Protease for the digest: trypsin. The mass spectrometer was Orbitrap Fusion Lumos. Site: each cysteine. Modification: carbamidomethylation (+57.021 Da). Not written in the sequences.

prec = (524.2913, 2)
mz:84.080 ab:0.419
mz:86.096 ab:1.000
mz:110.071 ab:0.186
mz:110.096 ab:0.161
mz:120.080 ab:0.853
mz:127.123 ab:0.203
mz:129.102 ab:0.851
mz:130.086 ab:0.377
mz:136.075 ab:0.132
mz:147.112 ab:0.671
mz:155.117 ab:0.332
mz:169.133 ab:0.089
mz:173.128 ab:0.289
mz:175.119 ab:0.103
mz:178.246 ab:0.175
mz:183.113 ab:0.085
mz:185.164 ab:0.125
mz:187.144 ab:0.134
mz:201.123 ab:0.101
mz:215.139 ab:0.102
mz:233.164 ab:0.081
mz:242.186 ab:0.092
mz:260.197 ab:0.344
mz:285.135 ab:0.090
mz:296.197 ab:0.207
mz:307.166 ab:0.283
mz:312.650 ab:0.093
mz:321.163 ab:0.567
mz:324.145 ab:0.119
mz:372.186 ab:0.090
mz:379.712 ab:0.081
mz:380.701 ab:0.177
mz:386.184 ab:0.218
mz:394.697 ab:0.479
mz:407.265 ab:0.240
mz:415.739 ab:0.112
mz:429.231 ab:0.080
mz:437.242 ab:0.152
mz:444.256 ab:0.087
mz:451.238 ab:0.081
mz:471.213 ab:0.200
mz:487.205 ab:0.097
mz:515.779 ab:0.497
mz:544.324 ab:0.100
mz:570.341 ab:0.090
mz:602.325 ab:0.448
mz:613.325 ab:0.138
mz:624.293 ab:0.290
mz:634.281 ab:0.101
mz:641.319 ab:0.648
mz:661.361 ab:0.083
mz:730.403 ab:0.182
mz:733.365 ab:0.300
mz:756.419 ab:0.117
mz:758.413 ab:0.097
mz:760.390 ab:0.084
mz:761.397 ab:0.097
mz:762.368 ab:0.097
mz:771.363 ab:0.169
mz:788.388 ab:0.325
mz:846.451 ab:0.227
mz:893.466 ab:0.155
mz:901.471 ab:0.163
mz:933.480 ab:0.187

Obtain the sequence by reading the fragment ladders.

Precursor at m/z 524.2913 and 2+, hence neutral mass 1046.568 Da.

y-ion ladder, read starting at the C-terminus, from H2O plus a proton (19.018):
y1 147.112: +128.094 = K
y2 260.197: +113.085 = L/I
y3 407.265: +147.068 = F
y4 544.324: +137.059 = H
y5 730.403: +186.079 = W
y6 893.466: +163.063 = Y
From the final y ion to the whole peptide (MH+): 154.11 = K with the terminal +26.02

b ions read from the N-terminal end; the starting point is a proton (1.007):
b1 155.117: +154.110 = K with the terminal +26.02
b ion 641.319: +486.202 = a stretch of undetermined residues
b ion 788.388: +147.069 = F
b ion 901.471: +113.083 = L/I
From the end of the b ladder to the whole peptide (MH+, less water): 128.09 = K

The matching peptide is [Delta:H(2)C(2)]-KYWHFIK; 1046.570 Da is its calculated mass. Telling L from I takes more than these masses.

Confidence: probable
Explained peaks:
147.112,y1
260.197,y2
407.265,y3
544.324,y4
730.403,y5
893.466,y6
155.117,b1
641.319,b4
321.163,b4++
788.388,b5
394.697,b5++
901.471,b6
451.238,b6++
129.102,y1-H2O
130.086,y1-NH3
242.186,y2-H2O
624.293,b4-NH3
312.650,b4-NH3++
771.363,b5-NH3
386.184,b5-NH3++
127.123,a1
613.325,a4
760.390,a5
515.779,precursor-NH3++
285.135,internal HF
324.145,internal WH
471.213,internal WHF
487.205,internal YWH
634.281,internal YWHF
84.080,K-NH3 immonium
86.096,L/I immonium
110.071,H immonium
120.080,F immonium
136.075,Y immonium